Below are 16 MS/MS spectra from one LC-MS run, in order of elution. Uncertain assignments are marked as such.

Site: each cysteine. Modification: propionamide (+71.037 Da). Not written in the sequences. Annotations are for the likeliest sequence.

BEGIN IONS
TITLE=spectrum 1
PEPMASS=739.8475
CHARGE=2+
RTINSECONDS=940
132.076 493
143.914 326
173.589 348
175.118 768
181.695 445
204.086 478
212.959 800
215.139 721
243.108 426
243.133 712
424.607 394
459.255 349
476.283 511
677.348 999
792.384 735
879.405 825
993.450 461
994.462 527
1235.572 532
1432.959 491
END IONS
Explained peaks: 175.118 (y1), 476.283 (y4), 677.348 (y7), 792.384 (y8), 879.405 (y9), 993.450 (y10), 1235.572 (y12), 243.133 (b2), 459.255 (y4-NH3), 215.139 (a2), 243.108 (internal NQ), 994.462 (y10 isotope)
Candidate: IENQNSDGGSSTIR isolated at M+1 (prob. 0.99)
Explained intensity: 67% | Neutral mass: 1477.680 Da (M+1 peak)

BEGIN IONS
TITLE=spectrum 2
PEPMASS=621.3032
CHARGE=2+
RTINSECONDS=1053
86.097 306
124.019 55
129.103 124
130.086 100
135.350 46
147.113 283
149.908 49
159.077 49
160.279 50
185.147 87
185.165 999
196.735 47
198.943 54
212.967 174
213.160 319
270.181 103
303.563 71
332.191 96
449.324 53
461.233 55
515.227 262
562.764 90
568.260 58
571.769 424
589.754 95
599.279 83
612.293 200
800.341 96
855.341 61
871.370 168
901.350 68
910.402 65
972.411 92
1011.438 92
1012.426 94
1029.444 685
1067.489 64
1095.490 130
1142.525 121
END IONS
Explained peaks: 147.113 (y1), 332.191 (y3), 461.233 (y4), 800.341 (y7), 871.370 (y8), 972.411 (y9), 1029.444 (y10), 515.227 (y10++), 1142.525 (y11), 571.769 (y11++), 213.160 (b2), 270.181 (b3), 910.402 (b9), 1095.490 (b11), 129.103 (y1-H2O), 130.086 (y1-NH3), 1011.438 (y10-H2O), 1012.426 (y10-NH3), 562.764 (y11-H2O++), 185.165 (a2), 1067.489 (a11), 612.293 (p-H2O++), 159.077 (internal GT), 86.097 (Imm-L/I)
Candidate: VLGTASTEEGQK with a sodium ion in place of a proton (+21.982 Da) (unlocalised) (prob. 0.90)
Neutral mass: 1240.592 Da

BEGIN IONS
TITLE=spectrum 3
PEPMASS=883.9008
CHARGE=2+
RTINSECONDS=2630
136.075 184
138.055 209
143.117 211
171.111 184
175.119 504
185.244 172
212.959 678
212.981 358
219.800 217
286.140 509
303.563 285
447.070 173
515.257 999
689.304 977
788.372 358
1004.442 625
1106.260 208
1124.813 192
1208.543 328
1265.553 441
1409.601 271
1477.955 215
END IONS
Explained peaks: 175.119 (y1), 515.257 (y4), 689.304 (y5), 788.372 (y6), 1004.442 (y8), 1208.543 (y10), 1265.553 (y11), 1409.601 (y13), 171.111 (b2), 286.140 (b3), 143.117 (a2)
Candidate: AVDAGSGGFTDVCPQDR isolated at M+1 (prob. 0.99)
Explained intensity: 65% | Neutral mass: 1765.787 Da (M+1 peak)

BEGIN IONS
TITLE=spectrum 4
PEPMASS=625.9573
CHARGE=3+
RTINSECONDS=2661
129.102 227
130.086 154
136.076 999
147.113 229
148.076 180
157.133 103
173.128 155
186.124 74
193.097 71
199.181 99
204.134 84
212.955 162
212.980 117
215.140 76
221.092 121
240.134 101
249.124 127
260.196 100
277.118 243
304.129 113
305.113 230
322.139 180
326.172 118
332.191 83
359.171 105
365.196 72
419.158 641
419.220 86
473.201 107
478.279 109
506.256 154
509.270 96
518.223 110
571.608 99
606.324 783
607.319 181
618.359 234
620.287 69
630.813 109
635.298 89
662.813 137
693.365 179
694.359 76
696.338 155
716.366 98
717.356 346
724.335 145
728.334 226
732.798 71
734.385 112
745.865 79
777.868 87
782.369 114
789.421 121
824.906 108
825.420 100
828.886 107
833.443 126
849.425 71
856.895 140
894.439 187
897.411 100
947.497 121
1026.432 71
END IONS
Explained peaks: 147.113 (y1), 260.196 (y2), 618.359 (y5), 789.421 (y7), 662.813 (y11++), 728.334 (y12++), 777.868 (y13++), 856.895 (y15++), 221.092 (b2), 322.139 (b3), 129.102 (y1-H2O), 130.086 (y1-NH3), 630.813 (y11-CH4SO++), 696.338 (y12-CH4SO++), 745.865 (y13-CH4SO++), 824.906 (y15-CH4SO++), 304.129 (b3-H2O), 193.097 (a2), 620.287 (p-NH3+++), 359.171 (internal NPF), 136.076 (Imm-Y)
Candidate: YGTVMHM[Oxidation]NHGNPFNLK (prob. 0.90)
Explained intensity: 37% | Neutral mass: 1874.850 Da

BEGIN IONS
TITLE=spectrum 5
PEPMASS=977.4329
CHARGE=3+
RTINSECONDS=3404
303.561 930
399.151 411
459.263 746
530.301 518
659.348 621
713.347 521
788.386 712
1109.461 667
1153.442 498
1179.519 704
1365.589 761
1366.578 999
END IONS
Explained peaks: 459.263 (y4), 530.301 (y5), 659.348 (y6), 788.386 (y7), 1179.519 (y10), 1365.589 (y12), 713.347 (b7), 399.151 (internal PADD)
Candidate: AAVEDINPADDPNNQGEDEFEEAGQVR isolated at M+1 (prob. 0.65); else AAVEDINPADDPN[Deamidated]NQGEDEFEEAGQVR (prob. 0.10); else AAVEDINPADDPNN[Deamidated]QGEDEFEEAGQVR (prob. 0.10)
A deamidated peptide is hard to tell from a heavier isotope of the unmodified one.
Neutral mass: 2929.277 Da (M+1 peak)

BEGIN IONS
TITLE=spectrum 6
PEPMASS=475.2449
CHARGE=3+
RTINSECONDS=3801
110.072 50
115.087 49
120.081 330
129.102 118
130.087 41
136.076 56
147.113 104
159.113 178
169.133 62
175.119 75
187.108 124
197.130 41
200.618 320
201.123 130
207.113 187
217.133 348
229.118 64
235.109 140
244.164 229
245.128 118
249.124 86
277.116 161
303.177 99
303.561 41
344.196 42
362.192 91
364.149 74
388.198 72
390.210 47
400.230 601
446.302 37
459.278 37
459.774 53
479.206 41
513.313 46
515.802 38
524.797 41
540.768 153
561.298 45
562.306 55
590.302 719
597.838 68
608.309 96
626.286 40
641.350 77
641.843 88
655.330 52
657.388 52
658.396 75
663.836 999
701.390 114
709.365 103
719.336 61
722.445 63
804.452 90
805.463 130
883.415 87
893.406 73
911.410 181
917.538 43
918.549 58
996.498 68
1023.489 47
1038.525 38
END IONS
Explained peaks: 175.119 (y1), 303.177 (y3), 400.230 (y4), 200.618 (y4++), 513.313 (y5), 701.390 (y7), 540.768 (y10++), 590.302 (y11++), 663.836 (y12++), 245.128 (b2), 344.196 (b3), 608.309 (b5), 911.410 (b8), 893.406 (b8-H2O), 217.133 (a2), 883.415 (a8), 201.123 (internal SL), 229.118 (internal LD), 120.081 (Imm-F)
Candidate: PFVELDTSLPAGR, carrying a sodium ion in place of a proton (+21.982 Da) at an undetermined site (prob. 0.90)
Neutral mass: 1422.713 Da

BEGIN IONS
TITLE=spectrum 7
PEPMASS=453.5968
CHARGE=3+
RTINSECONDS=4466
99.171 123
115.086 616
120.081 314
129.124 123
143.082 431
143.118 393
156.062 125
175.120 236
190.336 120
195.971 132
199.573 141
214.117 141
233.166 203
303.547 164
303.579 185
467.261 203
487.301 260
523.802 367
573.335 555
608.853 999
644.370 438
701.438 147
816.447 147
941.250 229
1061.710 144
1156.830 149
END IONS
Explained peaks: 175.120 (y1), 487.301 (y4), 467.261 (y8++), 523.802 (y9++), 573.335 (y10++), 608.853 (y11++), 644.370 (y12++), 143.082 (b2), 214.117 (b3), 115.086 (a2)
Candidate: AAAVLPVLDLAQR plus a sodium ion in place of a proton (+21.982 Da), site not determined (prob. 0.90)
Neutral mass: 1357.769 Da

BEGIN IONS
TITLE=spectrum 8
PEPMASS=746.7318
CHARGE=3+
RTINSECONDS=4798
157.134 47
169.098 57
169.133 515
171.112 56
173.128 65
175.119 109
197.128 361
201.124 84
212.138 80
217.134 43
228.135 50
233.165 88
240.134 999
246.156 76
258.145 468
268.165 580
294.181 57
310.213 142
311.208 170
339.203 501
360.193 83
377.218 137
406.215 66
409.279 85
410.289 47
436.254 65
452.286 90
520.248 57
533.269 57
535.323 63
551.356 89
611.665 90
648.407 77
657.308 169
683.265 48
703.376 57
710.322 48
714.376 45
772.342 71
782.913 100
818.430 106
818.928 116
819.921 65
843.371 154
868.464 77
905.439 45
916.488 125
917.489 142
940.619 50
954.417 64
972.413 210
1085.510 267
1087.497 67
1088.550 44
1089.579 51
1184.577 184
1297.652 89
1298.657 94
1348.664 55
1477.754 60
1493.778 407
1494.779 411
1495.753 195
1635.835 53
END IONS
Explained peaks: 406.215 (y3), 520.248 (y4), 657.308 (y5), 772.342 (y6), 843.371 (y7), 972.413 (y8), 1085.510 (y9), 1184.577 (y10), 1297.652 (y11), 1493.778 (y13), 782.913 (y14++), 1635.835 (y15), 818.430 (y15++), 916.488 (y17++), 258.145 (b3), 954.417 (y8-H2O), 240.134 (b3-H2O), 268.165 (internal PVA), 310.213 (internal PVL), 339.203 (internal PVAA), 409.279 (internal PVLV), 436.254 (internal PVAAP), 535.323 (internal PVAAPV), 818.928 (y15++ isotope), 1298.657 (y11 isotope), 1494.779 (y13 isotope)
Candidate: GSLFPVAAPVLVIEADHNMQK isolated at M+2 (prob. 0.99)
Explained intensity: 61% | Neutral mass: 2237.174 Da (M+2 peak)

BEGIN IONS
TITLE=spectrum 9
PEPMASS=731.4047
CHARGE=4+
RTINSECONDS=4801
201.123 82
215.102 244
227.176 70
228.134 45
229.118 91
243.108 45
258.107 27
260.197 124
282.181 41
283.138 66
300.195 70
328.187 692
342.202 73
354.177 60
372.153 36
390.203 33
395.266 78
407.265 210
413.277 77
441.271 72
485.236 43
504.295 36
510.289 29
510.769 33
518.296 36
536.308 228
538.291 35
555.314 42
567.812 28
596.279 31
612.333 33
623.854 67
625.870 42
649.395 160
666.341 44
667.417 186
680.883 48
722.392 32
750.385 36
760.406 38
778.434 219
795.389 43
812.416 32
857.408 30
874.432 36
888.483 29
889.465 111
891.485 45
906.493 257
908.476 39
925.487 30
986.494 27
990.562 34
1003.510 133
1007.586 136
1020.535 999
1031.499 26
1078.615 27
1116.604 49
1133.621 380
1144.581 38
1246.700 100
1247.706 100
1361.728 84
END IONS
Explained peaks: 667.417 (y7), 1007.586 (y11), 504.295 (y11++), 1078.615 (y12), 680.883 (y15++), 891.485 (b10), 990.562 (b11), 1247.706 (b14), 1246.700 (y14-NH3), 623.854 (y14-NH3++), 760.406 (b9-H2O), 1116.604 (b13-H2O)
Candidate: GPPPSGIATLVSGIAGGGAPGQAPGSVPGPGLVK isolated at M+2 (prob. 0.60)
Neutral mass: 2921.590 Da (M+2 peak)

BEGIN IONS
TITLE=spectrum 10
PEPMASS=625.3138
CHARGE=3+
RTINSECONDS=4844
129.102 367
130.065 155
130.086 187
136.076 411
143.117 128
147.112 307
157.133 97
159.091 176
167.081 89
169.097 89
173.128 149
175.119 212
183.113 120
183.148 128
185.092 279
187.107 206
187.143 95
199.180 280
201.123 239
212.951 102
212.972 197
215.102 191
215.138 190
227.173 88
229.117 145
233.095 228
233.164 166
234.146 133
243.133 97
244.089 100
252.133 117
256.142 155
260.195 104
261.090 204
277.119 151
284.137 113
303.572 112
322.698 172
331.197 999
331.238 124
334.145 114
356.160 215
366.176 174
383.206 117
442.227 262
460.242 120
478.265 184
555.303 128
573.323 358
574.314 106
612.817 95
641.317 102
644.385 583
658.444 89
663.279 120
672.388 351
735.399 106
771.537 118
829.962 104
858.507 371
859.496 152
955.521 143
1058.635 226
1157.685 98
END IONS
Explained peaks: 147.112 (y1), 234.146 (y2), 331.197 (y3), 460.242 (y4), 573.323 (y5), 672.388 (y6), 955.521 (y8), 478.265 (y8++), 555.303 (y10++), 261.090 (b2), 129.102 (y1-H2O), 130.086 (y1-NH3), 442.227 (y4-H2O), 356.160 (b3-H2O), 233.095 (a2), 252.133 (internal PGP), 383.206 (internal PWV), 159.091 (Imm-W)
Candidate: EMLFEGGPGPWVLEPSK isolated at M+1 (prob. 0.99)
Explained intensity: 38% | Neutral mass: 1872.920 Da (M+1 peak)

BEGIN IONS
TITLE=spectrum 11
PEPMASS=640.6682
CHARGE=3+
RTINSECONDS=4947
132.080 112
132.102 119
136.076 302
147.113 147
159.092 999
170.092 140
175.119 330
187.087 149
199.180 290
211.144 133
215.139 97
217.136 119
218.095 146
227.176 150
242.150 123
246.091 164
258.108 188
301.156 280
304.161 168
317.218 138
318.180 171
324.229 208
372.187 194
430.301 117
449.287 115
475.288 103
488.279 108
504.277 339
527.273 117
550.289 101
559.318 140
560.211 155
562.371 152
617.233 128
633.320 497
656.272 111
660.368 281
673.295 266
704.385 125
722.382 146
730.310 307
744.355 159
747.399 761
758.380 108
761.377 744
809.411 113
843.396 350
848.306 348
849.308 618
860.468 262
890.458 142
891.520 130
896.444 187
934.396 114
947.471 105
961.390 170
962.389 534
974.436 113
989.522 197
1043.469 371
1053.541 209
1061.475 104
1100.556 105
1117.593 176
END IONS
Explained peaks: 175.119 (y1), 747.399 (y7), 559.318 (y10++), 242.150 (b2)
Candidate: IQDMAELEKLDGISSLR isolated at M+2 (prob. 0.45)
Neutral mass: 1918.983 Da (M+2 peak)

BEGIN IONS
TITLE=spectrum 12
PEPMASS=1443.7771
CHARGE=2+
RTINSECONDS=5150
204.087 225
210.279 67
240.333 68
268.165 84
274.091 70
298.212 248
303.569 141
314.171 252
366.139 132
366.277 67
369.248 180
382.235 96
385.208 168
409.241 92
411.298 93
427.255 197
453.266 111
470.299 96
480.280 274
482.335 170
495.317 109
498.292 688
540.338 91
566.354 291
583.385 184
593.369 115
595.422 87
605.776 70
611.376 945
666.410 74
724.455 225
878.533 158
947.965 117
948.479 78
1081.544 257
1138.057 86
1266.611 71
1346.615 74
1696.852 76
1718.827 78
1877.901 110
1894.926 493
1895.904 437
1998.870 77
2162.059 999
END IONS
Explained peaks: 1894.926 (y16), 947.965 (y16++), 2162.059 (y19), 1081.544 (y19++), 314.171 (b3), 427.255 (b4), 498.292 (b5), 611.376 (b6), 724.455 (b7), 878.533 (b9), 1877.901 (y16-NH3), 409.241 (b4-H2O), 480.280 (b5-H2O), 593.369 (b6-H2O), 470.299 (a5), 583.385 (a6), 268.165 (internal LPG), 298.212 (internal ALL), 369.248 (internal ALLA), 411.298 (internal LLAL)
Candidate: EALLALLPGLPTSTNQSYAEWLQELK isolated at M+1 (prob. 0.90)
Explained intensity: 66% | Neutral mass: 2885.540 Da (M+1 peak)

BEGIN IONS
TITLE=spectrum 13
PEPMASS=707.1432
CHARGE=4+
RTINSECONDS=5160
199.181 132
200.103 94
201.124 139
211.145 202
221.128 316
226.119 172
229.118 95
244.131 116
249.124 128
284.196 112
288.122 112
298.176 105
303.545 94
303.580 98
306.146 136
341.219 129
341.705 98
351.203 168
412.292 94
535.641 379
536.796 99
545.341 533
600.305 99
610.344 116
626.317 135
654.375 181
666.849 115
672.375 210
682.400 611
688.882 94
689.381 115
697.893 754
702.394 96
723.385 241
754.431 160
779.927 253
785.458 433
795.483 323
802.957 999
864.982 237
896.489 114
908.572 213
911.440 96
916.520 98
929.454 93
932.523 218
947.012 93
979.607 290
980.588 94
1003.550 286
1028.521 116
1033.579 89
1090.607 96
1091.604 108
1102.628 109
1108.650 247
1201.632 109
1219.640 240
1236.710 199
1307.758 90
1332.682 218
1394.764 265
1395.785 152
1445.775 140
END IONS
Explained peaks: 545.341 (y5), 682.400 (y6), 341.705 (y6++), 795.483 (y7), 908.572 (y8), 979.607 (y9), 1108.650 (y10), 1236.710 (y11), 1307.758 (y12), 654.375 (y12++), 1394.764 (y13), 697.893 (y13++), 754.431 (y14++), 802.957 (y15++), 535.641 (y15+++), 412.292 (b4), 672.375 (b6), 785.458 (b7), 932.523 (b8), 1033.579 (b9), 1090.607 (b10), 1219.640 (b11), 1091.604 (y10-NH3), 610.344 (y11-NH3++), 688.882 (y13-H2O++), 689.381 (y13-NH3++), 211.145 (b2-NH3), 536.796 (b10-H2O++), 1201.632 (b11-H2O), 702.394 (p-NH3++++), 200.103 (internal AQ), 201.124 (internal IS), 221.128 (internal FT-CO), 249.124 (internal FT), 284.196 (internal VAL), 298.176 (internal PIS), 306.146 (internal FTG), 626.317 (internal PISAQE)
Candidate: KVALEMLFTGEPISAQEALLHGLLSR isolated at M+2 (prob. 0.99)
Explained intensity: 71% | Neutral mass: 2824.544 Da (M+2 peak)

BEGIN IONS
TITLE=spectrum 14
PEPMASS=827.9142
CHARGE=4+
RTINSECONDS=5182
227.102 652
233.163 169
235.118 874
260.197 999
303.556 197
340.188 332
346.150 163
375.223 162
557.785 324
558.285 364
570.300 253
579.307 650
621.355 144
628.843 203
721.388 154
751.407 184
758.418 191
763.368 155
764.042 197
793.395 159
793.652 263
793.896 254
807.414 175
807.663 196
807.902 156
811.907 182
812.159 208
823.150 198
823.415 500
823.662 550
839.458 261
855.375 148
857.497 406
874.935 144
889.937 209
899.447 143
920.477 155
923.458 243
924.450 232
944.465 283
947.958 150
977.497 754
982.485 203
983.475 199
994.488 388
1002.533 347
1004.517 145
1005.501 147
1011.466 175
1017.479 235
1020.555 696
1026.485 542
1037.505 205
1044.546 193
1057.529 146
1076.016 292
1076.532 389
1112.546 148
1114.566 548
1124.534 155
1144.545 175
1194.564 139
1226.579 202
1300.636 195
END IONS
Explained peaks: 260.197 (y2), 375.223 (y3), 721.388 (y7), 920.477 (y9), 977.497 (y10), 1114.566 (y11), 557.785 (y11++), 1300.636 (y12), 889.937 (y16++), 1026.485 (y19++), 1076.016 (y20++), 1144.545 (y21++), 763.368 (y21+++), 944.465 (y26+++), 1057.529 (y29+++), 793.395 (y29++++), 235.118 (b2), 758.418 (b7), 857.497 (b8), 1020.555 (b9), 579.307 (b10++), 628.843 (b11++), 947.958 (b17++), 994.488 (y19-CH4SO++), 1017.479 (y19-H2O++), 1112.546 (y21-CH4SO++), 346.150 (b3-H2O), 1002.533 (b9-H2O), 570.300 (b10-H2O++), 823.150 (p-H2O++++), 823.415 (p-NH3++++), 227.102 (internal PE), 340.188 (internal PEL), 621.355 (internal PELPLA), 558.285 (y11++ isotope), 793.652 (y29++++ isotope), 823.662 (p-NH3++++ isotope)
Candidate: HPELPLAVYHVSGEFAM[Oxidation]LWHGAQAGAFDLK isolated at M+1 (prob. 0.99)
Explained intensity: 71% | Neutral mass: 3307.628 Da (M+1 peak)

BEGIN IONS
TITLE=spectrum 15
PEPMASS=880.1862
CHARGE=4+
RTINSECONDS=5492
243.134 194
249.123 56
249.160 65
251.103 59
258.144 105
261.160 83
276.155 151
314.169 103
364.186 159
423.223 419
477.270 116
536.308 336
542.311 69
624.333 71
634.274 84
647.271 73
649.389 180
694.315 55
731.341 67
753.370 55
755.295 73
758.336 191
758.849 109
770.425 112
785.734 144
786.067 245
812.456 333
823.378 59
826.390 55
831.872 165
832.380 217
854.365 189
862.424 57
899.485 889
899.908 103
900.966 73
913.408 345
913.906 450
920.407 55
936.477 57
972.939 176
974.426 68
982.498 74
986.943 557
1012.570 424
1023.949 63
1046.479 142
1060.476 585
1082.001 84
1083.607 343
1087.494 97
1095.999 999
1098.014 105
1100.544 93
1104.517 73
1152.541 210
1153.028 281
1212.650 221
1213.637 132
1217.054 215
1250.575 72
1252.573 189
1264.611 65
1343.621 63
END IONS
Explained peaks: 276.155 (y2), 423.223 (y3), 536.308 (y4), 649.389 (y5), 812.456 (y6), 899.485 (y7), 1012.570 (y8), 1083.607 (y9), 542.311 (y9++), 1212.650 (y10), 755.295 (b8), 854.365 (b9), 1250.575 (b13), 694.315 (b14++), 758.336 (b15++), 831.872 (b16++), 913.408 (b17++), 986.943 (b18++), 1060.476 (b19++), 1095.999 (b20++), 1152.541 (b21++), 1217.054 (b22++), 1252.573 (b23++), 258.144 (y2-H2O), 1087.494 (b20-NH3++), 1343.621 (b25-H2O++), 243.134 (internal LE), 251.103 (internal SY), 261.160 (internal LF), 314.169 (internal ALE), 364.186 (internal ISY), 477.270 (internal ISYI), 832.380 (b16++ isotope), 913.906 (b17++ isotope)
Candidate: AESASGDHVPDIAHQFYFFALEAISYILFEK isolated at M+2 (prob. 0.99)
Explained intensity: 75% | Neutral mass: 3516.716 Da (M+2 peak)

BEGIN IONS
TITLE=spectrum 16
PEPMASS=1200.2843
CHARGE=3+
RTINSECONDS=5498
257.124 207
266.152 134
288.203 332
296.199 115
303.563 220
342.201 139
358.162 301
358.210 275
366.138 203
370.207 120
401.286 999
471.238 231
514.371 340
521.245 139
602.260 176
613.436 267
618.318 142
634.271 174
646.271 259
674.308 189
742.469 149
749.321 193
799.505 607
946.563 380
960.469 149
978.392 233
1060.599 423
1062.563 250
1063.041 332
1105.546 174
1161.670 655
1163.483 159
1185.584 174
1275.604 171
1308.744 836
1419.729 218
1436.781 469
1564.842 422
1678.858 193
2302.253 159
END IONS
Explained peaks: 288.203 (y2), 401.286 (y3), 514.371 (y4), 613.436 (y5), 742.469 (y6), 799.505 (y7), 946.563 (y8), 1060.599 (y9), 1161.670 (y10), 1308.744 (y11), 1436.781 (y12), 1564.842 (y13), 1419.729 (y24-NH3++), 257.124 (internal QQ), 342.201 (internal LID), 358.162 (internal IDE), 370.207 (internal LQQ), 749.321 (internal PENNFF)
Candidate: SSLPENNFFNDALIDELLQQFTNFGEVILIR isolated at M+2 (prob. 0.80)
Neutral mass: 3597.831 Da (M+2 peak)

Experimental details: The origin of the sample is Bos taurus. Conditions of this sample: strain: German Holstein; material: kidney cortex and medulla; medium: total mixed ration, 15% crude protein. Digestion of the proteins employed trypsin. Mass spectrometer: Q Exactive HF.